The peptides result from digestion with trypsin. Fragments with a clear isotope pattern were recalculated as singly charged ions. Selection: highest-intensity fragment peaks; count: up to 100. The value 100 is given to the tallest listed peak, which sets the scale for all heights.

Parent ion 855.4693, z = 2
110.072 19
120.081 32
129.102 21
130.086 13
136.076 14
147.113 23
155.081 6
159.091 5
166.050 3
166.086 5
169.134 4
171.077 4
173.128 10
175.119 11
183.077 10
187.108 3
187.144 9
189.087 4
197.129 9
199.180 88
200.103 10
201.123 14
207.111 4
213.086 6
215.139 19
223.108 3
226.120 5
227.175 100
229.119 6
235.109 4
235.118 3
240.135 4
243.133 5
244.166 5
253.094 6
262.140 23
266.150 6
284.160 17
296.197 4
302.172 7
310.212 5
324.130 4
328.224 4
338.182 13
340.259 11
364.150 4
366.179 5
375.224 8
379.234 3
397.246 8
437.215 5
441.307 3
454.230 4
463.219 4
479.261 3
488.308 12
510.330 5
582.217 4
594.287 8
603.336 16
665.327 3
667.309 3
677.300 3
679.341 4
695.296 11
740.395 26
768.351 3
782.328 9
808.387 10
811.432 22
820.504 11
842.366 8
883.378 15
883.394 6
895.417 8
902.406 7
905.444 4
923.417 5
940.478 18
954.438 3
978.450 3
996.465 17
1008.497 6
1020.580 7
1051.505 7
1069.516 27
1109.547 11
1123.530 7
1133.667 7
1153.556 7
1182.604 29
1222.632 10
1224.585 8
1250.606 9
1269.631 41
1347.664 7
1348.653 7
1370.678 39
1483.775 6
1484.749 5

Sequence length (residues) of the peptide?
The peptide has 15 residues.

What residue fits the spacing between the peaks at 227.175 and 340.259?
That is a gap of 113.084, so it matches leucine or isoleucine (L/I) (residue mass 113.084).

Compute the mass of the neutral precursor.
1708.924 Da [(m/z − 1.00728) × 2].

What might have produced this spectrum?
{"LLLTSLEEAHDLLDK": "99%"}

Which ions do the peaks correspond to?
147.113 y(1)
262.140 y(2)
375.224 y(3)
488.308 y(4)
603.336 y(5)
740.395 y(6)
811.432 y(7)
940.478 y(8)
1069.516 y(9)
1182.604 y(10)
1269.631 y(11)
1370.678 y(12)
1483.775 y(13)
227.175 b(2)
340.259 b(3)
441.307 b(4)
1222.632 b(11)
129.102 y(1)-H2O
130.086 y(1)-NH3
1051.505 y(9)-H2O
510.330 b(5)-H2O
199.180 a(2)
171.077 internal-TS-H2O
173.128 internal-SL-CO
187.144 internal-LT-CO
189.087 internal-TS
197.129 internal-LT-H2O
201.123 internal-SL
215.139 internal-LT
229.119 internal-DL
243.133 internal-LE
253.094 internal-HD
284.160 internal-LTS-H2O
302.172 internal-LTS
310.212 internal-LLT-H2O
324.130 internal-AHD
328.224 internal-LLT
366.179 internal-HDL
437.215 internal-AHDL
479.261 internal-HDLL
110.072 immonium H

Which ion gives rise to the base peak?
The annotation at m/z 227.175 is b(2), which stands for the first 2 residues (LL), charge 1+.

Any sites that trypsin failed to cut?
No missed sites.

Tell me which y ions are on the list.
y1, y2, y3, y4, y5, y6, y7, y8, y9, y10, y11, y12 and y13.